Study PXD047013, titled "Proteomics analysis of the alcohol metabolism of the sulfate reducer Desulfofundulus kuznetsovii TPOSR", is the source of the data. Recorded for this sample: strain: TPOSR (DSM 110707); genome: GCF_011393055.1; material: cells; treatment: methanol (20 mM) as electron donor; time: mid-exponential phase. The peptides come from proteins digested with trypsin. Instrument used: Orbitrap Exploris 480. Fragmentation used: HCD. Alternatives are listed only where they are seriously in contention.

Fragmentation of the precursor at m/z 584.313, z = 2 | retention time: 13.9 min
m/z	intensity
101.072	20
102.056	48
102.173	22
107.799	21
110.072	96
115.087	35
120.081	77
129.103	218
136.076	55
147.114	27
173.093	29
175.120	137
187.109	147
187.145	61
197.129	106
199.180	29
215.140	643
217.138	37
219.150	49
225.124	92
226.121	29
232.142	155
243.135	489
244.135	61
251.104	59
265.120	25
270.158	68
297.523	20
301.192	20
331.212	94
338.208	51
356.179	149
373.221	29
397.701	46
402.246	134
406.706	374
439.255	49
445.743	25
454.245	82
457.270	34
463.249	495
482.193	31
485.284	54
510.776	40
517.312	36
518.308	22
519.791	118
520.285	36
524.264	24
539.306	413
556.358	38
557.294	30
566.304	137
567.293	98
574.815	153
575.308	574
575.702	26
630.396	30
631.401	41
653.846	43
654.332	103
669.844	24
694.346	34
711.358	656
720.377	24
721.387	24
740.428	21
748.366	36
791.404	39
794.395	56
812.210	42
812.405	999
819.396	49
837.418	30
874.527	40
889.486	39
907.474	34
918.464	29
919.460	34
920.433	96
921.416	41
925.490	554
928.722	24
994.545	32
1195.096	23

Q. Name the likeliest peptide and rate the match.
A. ELLTGDHAVGR (prob. 99%)

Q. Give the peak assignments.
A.
102.056  a1+
110.072  imm H
175.120  y1+
215.140  a2+
225.124  b2-H2O+
232.142  y2+
243.135  b2+
270.158  y5++
331.212  y3+
338.208  b3-H2O+
356.179  y7++
397.701  y8-H2O++
402.246  y4+
406.706  y8++
439.255  b4-H2O+
454.245  y9-H2O++
457.270  b4+
463.249  y9++
519.791  y10++
539.306  y5+
575.308  precursor-H2O++
654.332  y6+
711.358  y7+
748.366  b7-H2O+
794.395  y8-H2O+
812.405  y8+
819.396  b8-H2O+
837.418  b8+
907.474  y9-H2O+
918.464  b9-H2O+
919.460  b9-H2O+ M+1
925.490  y9+